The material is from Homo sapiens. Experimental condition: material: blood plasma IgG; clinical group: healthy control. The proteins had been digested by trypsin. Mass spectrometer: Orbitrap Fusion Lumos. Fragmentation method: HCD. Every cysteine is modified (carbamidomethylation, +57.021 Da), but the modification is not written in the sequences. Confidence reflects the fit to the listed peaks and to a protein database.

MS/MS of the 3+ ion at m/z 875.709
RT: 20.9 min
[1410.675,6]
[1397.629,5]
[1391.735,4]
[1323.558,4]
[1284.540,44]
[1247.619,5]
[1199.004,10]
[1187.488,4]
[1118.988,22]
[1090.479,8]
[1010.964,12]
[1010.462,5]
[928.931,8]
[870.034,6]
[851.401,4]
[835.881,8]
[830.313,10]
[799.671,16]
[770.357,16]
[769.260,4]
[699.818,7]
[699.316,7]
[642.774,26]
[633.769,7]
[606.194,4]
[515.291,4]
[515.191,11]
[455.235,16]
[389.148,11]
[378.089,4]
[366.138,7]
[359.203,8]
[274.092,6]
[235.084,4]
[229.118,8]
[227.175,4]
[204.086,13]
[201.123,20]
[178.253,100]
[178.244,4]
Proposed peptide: DLCGCYSVSSVLPGCAEPW[Dioxidation]NHGK
Match probability: 85%
Other possibilities: another sequence or form, 15%
Chemical formula: C110H165N31O38S3; Calculated monoisotopic mass: 2624.1094 Da; Matched intensity: 62%; Protein match: Immunoglobulin heavy constant alpha 1 (IGHA1, P01876); Protein's organism: Homo sapiens; Neutral mass: 2624.105 Da; Order not fixed by the main ion series: D1-L2, S7-V8, S9-V11, G14-E17, P18-W19, N20-K23
Explained peaks: 455.235 is y4, 770.357 is y6, 1187.488 is y10, 1284.540 is y11, 642.774 is y11++, 1397.629 is y12, 699.316 is y12++, 835.881 is y15++, 928.931 is y17++, 1010.462 is y18++, 1090.479 is y19++, 1118.988 is y20++, 1199.004 is y21++, 799.671 is y21+++, 229.118 is b2, 389.148 is b3, 606.194 is b5, 769.260 is b6, 633.769 is y11-H2O++, 1323.558 is b12-H2O, 201.123 is a2, 870.034 is precursor-NH3+++, 378.089 is CGC internal, 515.191 is PGCAE internal, 699.818 is y12++ isotope, 1010.964 is y18++ isotope